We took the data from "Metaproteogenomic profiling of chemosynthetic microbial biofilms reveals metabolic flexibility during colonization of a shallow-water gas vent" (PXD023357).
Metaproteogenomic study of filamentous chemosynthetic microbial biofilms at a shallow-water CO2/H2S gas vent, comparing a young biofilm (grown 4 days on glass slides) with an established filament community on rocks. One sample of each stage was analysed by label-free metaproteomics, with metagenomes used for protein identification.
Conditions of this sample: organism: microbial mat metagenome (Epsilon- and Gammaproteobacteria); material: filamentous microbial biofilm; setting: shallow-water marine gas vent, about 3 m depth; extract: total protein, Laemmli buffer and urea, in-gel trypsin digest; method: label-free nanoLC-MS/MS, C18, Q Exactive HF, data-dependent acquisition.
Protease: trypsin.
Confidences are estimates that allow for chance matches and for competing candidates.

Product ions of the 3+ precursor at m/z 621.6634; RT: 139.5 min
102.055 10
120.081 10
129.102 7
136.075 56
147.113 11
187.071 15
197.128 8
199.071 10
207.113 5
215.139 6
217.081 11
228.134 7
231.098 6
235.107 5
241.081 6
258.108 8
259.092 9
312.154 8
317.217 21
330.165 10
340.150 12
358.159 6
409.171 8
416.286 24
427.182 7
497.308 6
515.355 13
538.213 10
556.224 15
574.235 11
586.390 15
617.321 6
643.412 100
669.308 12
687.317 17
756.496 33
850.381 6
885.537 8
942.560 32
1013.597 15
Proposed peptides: {"EEVSEIYAGEIGAVVGLK": "confident"}
Modifications: none
Formula: C83H135N19O29
Explained intensity: 89%
Cleavages seen: 14 of 17
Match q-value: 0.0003
Order taken from the database: S4-E5, G16-L17
Peak identities: 643.41 [y7]; 136.08 [immonium Y]; 756.50 [y8]; 942.56 [y10]; 416.29 [y4]; 317.22 [y3]; 687.32 [b6]; 586.39 [y6]; 556.22 [b5-H2O]; 187.07 [internal GE]; 1013.60 [y11]; 515.36 [y5]; 669.31 [b6-H2O]; 340.15 [b3-H2O]; 574.24 [b5]; 217.08 [internal SE]; 147.11 [y1]; 199.07 [internal SE-H2O]; 330.17 [a3]; 102.06 [a1]; 259.09 [b2]; 885.54 [y9]; 258.11 [internal AGE]; 129.10 [y1-H2O]; 228.13 [internal GAV]; 427.18 [b4-H2O]; 241.08 [b2-H2O]; 850.38 [b7]; 358.16 [b3]; 231.10 [a2]; 207.11 [internal YA-CO]; 235.11 [internal YA]